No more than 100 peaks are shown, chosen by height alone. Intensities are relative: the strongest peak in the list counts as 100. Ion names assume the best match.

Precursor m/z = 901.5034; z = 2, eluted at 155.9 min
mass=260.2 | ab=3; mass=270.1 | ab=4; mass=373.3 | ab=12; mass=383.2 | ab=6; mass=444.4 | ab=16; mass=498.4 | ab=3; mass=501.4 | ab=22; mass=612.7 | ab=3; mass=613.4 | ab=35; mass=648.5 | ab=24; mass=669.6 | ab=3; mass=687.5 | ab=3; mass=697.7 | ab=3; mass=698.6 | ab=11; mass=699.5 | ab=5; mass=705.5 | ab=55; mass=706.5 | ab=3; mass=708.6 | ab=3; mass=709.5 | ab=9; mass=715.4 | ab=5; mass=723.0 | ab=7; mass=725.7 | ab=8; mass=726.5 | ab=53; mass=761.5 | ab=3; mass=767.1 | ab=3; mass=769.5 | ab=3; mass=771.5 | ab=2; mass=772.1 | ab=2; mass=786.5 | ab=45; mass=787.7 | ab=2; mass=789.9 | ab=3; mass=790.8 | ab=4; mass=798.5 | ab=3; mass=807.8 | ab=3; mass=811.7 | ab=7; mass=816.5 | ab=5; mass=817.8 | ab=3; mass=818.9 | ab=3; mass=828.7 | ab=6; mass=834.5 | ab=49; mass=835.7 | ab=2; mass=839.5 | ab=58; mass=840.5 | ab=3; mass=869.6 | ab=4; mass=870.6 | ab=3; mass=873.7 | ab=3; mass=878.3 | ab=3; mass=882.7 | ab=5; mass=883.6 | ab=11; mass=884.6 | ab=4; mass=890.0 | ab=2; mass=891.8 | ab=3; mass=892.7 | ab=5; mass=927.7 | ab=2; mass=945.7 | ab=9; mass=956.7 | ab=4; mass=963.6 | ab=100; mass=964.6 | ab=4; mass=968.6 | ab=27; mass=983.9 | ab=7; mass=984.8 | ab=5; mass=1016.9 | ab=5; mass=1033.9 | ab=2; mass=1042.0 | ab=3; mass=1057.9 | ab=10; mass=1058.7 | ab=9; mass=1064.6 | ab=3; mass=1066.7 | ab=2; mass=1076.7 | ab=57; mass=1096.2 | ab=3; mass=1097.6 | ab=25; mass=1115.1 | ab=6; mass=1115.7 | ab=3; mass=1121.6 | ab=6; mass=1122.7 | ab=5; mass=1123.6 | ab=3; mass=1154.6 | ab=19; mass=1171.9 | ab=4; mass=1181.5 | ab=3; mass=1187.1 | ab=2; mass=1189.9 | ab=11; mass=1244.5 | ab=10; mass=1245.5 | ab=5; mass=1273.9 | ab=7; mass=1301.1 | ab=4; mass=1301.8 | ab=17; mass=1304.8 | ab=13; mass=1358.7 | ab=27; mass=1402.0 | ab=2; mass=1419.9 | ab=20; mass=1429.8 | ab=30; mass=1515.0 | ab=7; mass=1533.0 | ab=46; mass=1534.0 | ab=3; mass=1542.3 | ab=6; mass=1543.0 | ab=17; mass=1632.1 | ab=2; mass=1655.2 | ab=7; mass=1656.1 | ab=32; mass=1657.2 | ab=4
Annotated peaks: 260.2 y2 +IK, 373.3 y3 +L, 444.4 y4 +A, 501.4 y5 +G, 648.5 y6 +F, 705.5 y7 +G, 834.5 y8 +E, 963.6 y9 +E, 1076.7 y10 +I, 1189.9 y11 +L, 1304.8 y12 +D, 1419.9 y13 +D, 1533.0 y14 +L, 767.1 y14++, 498.4 b4, 613.4 b5 +D, 726.5 b6 +L, 839.5 b7 +I, 968.6 b8 +E, 1097.6 b9 +E, 1154.6 b10 +G, 1301.8 b11 +F, 1358.7 b12 +G, 1429.8 b13 +A, 1543.0 b14 +L, 1656.1 b15 +I, 687.5 y7-H2O, 708.6 b6-H2O, 698.6 a6, 811.7 a7, 892.7 p-H2O++, 706.5 y7 isotope, 835.7 y8 isotope, 840.5 b7 isotope, 964.6 y9 isotope, 1534.0 y14 isotope, 1657.2 b15 isotope
Match: (cam)-IVLDDLIEEGFGALIK, 90%
Modified residues: carbamidomethylation on the N-terminus | Elemental formula: C83H136N18O26 | Matched intensity: 72% | Cleavages seen: 14 of 15 | Organism: Bacillus subtilis | Neutral mass: 1800.992 Da | Order not fixed by the main ion series: I1-V2

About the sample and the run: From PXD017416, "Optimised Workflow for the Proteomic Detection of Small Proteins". Taxonomy: Bacillus subtilis subsp. subtilis str. 168. Protein cleavage by trypsin. Fragmentation: CID. The fragment scans are low resolution (about ±0.5 m/z).